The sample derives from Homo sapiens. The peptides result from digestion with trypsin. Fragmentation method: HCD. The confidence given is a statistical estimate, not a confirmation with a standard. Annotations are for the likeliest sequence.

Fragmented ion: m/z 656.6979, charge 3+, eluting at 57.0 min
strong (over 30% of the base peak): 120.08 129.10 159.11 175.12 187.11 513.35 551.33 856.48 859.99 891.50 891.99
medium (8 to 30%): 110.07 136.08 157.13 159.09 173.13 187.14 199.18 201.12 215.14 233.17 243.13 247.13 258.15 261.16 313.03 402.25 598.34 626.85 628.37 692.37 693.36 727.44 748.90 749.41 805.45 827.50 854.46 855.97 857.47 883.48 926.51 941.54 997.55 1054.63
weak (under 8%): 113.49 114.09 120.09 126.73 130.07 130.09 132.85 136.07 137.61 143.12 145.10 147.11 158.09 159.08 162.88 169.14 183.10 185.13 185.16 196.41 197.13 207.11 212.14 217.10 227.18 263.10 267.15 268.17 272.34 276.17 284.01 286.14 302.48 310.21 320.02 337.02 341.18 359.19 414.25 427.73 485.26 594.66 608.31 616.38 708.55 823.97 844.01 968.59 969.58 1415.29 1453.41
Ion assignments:
- a2+, 159.11
- y4+, 513.35
- b2+, 187.11
- y15++ M+1, 891.99
- y15++, 891.50
- y14++ M+1, 856.48
- y1+, 175.12
- y12++ M+1, 749.41
- y13++, 805.45
- y12++, 748.90
- y14++, 855.97
- y11++, 692.37
- imm H, 110.07
- y10++, 626.85
- y6+, 727.44
- b3+, 258.15
- y5+, 628.37
- b4-H2O+, 341.18
- b4+, 359.19
- y8+, 968.59
- y14-CH4SO++, 823.97
- y15+++, 594.66
- y1-NH3+, 158.09
Sequence: SVATLLMHM(+15.99)LQVDPLKR (high, 95%)
Formula: C86H150N24O24S2 | Theoretical neutral mass: 1967.0696 Da | Precursor error: +1.1 ppm | Backbone bonds with an ion: 11 of 16 | Neutral mass: 1967.072 Da | Order not shown by the fragments: S1-V2, H8-M9, L10-Q11, P14-K16